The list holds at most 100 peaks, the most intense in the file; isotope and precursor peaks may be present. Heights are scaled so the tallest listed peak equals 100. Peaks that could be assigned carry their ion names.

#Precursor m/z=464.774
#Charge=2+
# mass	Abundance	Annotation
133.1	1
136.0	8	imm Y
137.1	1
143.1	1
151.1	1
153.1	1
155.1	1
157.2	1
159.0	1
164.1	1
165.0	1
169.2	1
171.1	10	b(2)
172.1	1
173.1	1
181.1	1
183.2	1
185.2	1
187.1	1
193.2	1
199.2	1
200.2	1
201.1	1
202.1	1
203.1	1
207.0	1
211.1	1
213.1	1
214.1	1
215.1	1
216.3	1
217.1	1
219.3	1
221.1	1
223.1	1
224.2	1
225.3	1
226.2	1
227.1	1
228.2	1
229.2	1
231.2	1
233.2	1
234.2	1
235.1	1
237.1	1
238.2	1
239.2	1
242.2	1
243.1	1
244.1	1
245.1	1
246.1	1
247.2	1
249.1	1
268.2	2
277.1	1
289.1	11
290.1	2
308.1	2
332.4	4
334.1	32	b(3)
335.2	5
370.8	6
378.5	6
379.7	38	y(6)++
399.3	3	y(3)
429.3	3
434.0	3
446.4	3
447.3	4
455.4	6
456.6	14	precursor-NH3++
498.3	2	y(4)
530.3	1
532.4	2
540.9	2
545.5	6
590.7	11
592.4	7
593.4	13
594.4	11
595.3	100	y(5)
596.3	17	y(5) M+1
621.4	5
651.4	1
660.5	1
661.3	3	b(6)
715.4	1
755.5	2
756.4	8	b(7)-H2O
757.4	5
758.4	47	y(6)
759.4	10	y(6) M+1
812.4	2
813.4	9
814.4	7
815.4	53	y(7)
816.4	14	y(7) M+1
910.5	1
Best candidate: IGYPVMIK[Label:13C(6)15N(2)]
How sure: 0.99
PTMs: a heavy SILAC label on K8
Formula: C38[13C]6H73N7[15N]2O10S
Intensity explained: 69%
Backbone bonds with an ion: 6 of 7
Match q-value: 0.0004
Precursor neutral mass: 927.533 Da

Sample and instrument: The specimen is from Homo sapiens. Experimental condition: strain: 293T; material: cell lysate; extract: streptavidin affinity purification. The protein sample was treated with trypsin for digestion. The spectra were recorded on LTQ Orbitrap Velos. Fragment masses are of low resolution, good to about 0.5 m/z.